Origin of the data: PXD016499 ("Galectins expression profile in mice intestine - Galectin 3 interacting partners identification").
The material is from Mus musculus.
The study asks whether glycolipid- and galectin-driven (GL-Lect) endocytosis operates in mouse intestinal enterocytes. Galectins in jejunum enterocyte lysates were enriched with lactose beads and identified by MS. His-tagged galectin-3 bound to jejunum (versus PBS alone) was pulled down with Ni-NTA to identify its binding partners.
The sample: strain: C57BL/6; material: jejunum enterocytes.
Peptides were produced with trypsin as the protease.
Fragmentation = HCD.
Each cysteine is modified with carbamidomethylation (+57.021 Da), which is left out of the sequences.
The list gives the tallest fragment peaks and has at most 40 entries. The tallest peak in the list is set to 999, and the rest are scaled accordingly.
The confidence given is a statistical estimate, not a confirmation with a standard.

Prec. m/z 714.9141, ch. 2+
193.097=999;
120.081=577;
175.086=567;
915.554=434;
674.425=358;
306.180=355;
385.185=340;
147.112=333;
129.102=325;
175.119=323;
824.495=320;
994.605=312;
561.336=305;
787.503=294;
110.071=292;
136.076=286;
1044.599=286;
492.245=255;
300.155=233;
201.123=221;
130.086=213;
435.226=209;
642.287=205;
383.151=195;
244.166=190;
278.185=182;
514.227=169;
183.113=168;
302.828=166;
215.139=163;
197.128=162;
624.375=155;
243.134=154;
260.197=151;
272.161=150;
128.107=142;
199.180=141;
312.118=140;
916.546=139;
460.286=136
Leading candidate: not identified